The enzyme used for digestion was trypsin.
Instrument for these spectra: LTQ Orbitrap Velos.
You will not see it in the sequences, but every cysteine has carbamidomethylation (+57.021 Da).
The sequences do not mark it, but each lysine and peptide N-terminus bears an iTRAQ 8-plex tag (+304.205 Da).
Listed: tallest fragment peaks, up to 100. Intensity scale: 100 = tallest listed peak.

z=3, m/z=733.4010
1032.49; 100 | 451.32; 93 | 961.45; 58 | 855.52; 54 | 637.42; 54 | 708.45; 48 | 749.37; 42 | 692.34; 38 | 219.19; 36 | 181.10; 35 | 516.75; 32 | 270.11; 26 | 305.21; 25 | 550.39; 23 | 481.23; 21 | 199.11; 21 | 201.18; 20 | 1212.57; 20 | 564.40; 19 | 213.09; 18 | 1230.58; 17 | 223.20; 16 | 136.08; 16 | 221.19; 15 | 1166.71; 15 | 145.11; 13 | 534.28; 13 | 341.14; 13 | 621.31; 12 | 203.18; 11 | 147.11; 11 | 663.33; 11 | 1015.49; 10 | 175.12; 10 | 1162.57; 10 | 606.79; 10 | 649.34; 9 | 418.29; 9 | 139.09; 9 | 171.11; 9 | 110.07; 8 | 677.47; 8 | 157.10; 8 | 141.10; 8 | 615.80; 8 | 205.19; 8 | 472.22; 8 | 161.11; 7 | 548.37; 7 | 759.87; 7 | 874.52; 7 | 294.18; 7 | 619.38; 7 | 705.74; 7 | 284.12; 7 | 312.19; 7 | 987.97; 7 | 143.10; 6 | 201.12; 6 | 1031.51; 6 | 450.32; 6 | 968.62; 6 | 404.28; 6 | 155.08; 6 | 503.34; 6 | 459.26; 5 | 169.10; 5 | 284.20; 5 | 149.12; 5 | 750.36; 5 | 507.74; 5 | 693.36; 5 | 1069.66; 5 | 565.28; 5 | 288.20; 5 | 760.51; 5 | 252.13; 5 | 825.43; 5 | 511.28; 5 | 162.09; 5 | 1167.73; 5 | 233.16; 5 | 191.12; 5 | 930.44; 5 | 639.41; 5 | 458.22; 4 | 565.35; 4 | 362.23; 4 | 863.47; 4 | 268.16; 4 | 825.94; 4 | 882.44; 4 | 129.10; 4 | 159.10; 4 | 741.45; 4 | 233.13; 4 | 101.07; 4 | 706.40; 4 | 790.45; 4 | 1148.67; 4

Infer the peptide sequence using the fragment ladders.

The precursor's neutral mass is 2197.181 Da, given m/z 733.4010 and charge 3+.

y series (read from the C-terminus; start 19.018, water plus a proton):
y1 451.32: +432.30 = K(+304.21)
y2 550.39: +99.07 = V
y3 637.42: +87.03 = S
y4 708.45: +71.03 = A
y5 855.52: +147.07 = F
y7 1069.66: +214.14 = a gap, perhaps L/I + T
y8 1166.71: +97.05 = P
Beyond the last y ion, up to the whole peptide (MH+): 1031.48 = an unread stretch

b ladder as read from the N-terminus, with a proton (1.007) as the base:
b1 362.23: +361.22 = G with the terminal +304.21
b3 534.28: +172.05 = a gap, perhaps D + G
b4 621.31: +87.03 = S
b5 692.34: +71.03 = A
b6 749.37: +57.03 = G
b8 961.45: +212.08 = a gap, perhaps D + P
b9 1032.49: +71.04 = A
b11 1230.58: +198.09 = a gap, perhaps P + T

Across the two ladders, b 1230.58 to the complement of y 1069.66: 101.04 = T
Across the two ladders, b 1230.58 to the complement of y 855.52: 113.10 = L/I

Putting the steps together: G<172.05>SAG<212.08>APTLFASVK. This is not a full sequence. L is written for L/I.

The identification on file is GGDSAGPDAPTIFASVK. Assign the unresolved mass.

GD accounts for the 172.05 gap (calc. 172.048).
PD accounts for the 212.08 gap (calc. 212.080).
The whole peptide comes to 2197.184 Da, against 2197.181 measured.

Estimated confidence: 0.99
Annotated peaks: 451.32: y1; 550.39: y2; 637.42: y3; 708.45: y4; 855.52: y5; 1069.66: y7; 1166.71: y8; 619.38: y9^2; 362.23: b1; 534.28: b3; 621.31: b4; 692.34: b5; 749.37: b6; 961.45: b8; 1032.49: b9; 1230.58: b11; 1212.57: b11-H2O; 155.08: internal-GP; 169.10: internal-AP; 171.11: internal-PT-CO; 181.10: internal-PT-H2O; 199.11: internal-PT; 213.09: internal-PD; 270.11: internal-GPD; 284.12: internal-PDA; 294.18: internal-PTI-H2O; 312.19: internal-PTI; 341.14: internal-AGPD; 459.26: internal-PTIF